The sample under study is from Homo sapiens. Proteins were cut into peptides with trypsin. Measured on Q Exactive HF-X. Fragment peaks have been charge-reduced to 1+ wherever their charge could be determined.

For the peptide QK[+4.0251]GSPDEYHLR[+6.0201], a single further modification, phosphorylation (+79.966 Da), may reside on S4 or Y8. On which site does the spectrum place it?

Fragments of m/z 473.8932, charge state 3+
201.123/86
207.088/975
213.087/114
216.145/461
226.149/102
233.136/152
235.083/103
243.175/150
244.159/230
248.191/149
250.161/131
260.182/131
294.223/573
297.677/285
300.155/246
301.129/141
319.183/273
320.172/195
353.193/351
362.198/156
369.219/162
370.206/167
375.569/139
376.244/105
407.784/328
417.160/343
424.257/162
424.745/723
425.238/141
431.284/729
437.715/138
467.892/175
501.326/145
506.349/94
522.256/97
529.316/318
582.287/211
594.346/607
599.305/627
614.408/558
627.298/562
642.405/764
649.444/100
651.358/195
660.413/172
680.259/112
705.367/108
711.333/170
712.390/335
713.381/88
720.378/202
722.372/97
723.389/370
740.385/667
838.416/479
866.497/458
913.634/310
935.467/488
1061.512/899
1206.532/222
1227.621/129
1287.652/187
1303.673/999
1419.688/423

The evidence from y4 at 594.346, y6 at 838.416 and y7 at 935.467 fits S4 and not Y8. The site turns out to be S4: QK[+4.0251]GS[+79.9663]PDEYHLR[+6.0201].

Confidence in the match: confident
Matched peaks:
| m/z | ion |
|---|---|
| 216.145 | y3 2+ |
| 243.175 | b2-H2O |
| 244.159 | b2-NH3 |
| 294.223 | y2 |
| 297.677 | y4 2+ |
| 300.155 | b6-H3PO4 2+ |
| 353.193 | y5-H2O 2+ |
| 362.198 | y5 2+ |
| 431.284 | y3 |
| 467.892 | p-H2O 3+ |
| 594.346 | y4 |
| 599.305 | b6-H3PO4 |
| 680.259 | b6-NH3 |
| 723.389 | y5 |
| 838.416 | y6 |
| 935.467 | y7 |
| 1061.512 | y9-H3PO4 |